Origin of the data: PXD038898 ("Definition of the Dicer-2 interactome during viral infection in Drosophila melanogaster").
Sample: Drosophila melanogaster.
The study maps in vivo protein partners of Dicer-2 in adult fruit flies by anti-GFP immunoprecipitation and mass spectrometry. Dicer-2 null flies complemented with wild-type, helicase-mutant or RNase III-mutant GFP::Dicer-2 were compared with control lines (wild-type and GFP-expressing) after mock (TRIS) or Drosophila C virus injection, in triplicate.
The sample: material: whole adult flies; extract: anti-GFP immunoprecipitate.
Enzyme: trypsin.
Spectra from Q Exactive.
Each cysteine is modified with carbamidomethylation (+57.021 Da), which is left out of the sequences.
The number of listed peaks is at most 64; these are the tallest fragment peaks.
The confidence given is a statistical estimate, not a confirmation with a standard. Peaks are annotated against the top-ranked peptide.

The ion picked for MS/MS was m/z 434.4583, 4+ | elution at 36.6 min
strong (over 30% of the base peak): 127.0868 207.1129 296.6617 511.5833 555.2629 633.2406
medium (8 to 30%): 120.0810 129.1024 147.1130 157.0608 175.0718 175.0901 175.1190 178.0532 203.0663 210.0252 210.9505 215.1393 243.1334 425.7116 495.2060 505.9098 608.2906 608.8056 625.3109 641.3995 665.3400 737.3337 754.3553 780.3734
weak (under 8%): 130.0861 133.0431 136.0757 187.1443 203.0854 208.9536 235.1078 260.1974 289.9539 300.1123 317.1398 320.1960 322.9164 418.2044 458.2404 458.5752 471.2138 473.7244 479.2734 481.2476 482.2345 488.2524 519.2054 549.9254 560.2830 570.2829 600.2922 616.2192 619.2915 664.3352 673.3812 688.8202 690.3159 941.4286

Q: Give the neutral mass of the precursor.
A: Using (m/z − 1.00728) × 4, the mass is 1733.804 Da.

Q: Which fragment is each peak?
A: y1 +R at 175.1190, y5^2 at 296.6617, y7^2 +QD at 418.2044, y8^2 +Q at 482.2345, y10^2 +GV at 560.2830, y11^2 +P at 608.8056, y12^3 +R at 458.2404, y13^3 +C at 511.5833, y14^3 +M at 555.2629, b2 +AM at 203.0854, y6-NH3 at 690.3159, y8-NH3^2 at 473.7244, y11-NH3^2 at 600.2922, b7-H2O at 754.3553, a2 at 175.0901, int. CRPG at 471.2138, imm C(cam) at 133.0431, y12^3+i at 458.5752

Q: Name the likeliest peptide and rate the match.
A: AMCRPGVQQDSSSRR 99%

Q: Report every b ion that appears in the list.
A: b2.

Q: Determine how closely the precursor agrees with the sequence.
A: The expected m/z is 434.4585, making the error -0.5 ppm.

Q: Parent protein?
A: Jabba, isoform C (Jabba, B7YZK5), residues 170 to 184; the same sequence is also encoded elsewhere (other genes: 1).

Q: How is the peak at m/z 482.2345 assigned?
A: At m/z 482.2345: y8^2, corresponding to the last 8 residues (QQDSSSRR), charge 2+.